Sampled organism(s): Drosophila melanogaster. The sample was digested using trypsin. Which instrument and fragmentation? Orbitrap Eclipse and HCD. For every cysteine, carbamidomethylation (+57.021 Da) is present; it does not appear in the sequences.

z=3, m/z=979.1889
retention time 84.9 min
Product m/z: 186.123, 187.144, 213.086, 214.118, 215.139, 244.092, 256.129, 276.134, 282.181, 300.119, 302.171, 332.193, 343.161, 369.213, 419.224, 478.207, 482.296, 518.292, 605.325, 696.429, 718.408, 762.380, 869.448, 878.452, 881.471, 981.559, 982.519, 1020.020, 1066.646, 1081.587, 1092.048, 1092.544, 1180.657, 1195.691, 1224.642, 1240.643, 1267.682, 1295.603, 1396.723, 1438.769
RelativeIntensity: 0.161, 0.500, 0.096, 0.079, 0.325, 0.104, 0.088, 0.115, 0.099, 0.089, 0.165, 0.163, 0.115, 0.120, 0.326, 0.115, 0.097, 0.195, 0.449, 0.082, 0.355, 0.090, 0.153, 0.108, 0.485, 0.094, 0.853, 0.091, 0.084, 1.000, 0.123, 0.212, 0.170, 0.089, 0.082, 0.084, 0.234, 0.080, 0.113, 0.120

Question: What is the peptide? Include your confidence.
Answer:
1. TISPALLKELENETESVVTYLSVSNAK: firm

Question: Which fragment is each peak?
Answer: 187.14 (a2); 215.14 (b2); 244.09 (internal EN); 256.13 (internal SPA); 282.18 (internal PAL); 302.17 (b3); 332.19 (y3); 369.21 (internal ISPA); 419.22 (y4); 518.29 (y5); 605.33 (y6); 696.43 (b7); 718.41 (y7); 869.45 (b16-H2O²⁺); 878.45 (b16²⁺); 881.47 (y8); 982.52 (y9); 1066.65 (b10); 1081.59 (y10); 1180.66 (y11); 1195.69 (b11); 1224.64 (y22-H2O²⁺); 1267.68 (y12); 1396.72 (y13); 1438.77 (b13)

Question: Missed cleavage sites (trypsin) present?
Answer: 1, on the C-terminal side of K8.

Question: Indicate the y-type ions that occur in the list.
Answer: y3, y4, y5, y6, y7, y8, y9, y10, y11, y12 and y13.